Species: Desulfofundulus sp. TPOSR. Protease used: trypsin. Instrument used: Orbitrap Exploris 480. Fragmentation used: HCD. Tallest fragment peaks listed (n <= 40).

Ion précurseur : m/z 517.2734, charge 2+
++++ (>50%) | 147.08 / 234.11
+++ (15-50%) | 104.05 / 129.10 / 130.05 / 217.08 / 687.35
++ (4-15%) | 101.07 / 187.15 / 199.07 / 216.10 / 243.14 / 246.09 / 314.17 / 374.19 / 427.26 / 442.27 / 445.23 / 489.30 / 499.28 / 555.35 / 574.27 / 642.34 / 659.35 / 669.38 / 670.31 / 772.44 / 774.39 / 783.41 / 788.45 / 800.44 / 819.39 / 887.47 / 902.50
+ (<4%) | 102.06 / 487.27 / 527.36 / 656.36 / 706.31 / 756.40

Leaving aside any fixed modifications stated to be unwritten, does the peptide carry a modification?
No, none.

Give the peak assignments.
147.08: y1 +Q
234.11: y2 +S
788.45: y7
902.50: y8 +N
246.09: b2 +MN
374.19: b3 +K
445.23: b4 +A
574.27: b5 +E
687.35: b6 +L
800.44: b7 +I
887.47: b8 +S
130.05: y1-NH3
216.10: y2-H2O
217.08: y2-NH3
442.27: y4-H2O
783.41: b7-NH3
772.44: a7
314.17: int(AEL)
427.26: int(AELI)
101.07: immonium Q
102.06: immonium E
104.05: immonium M

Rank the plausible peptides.
MNKAELISQ (99%)

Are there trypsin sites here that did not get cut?
Yes: after K3 (1 in all).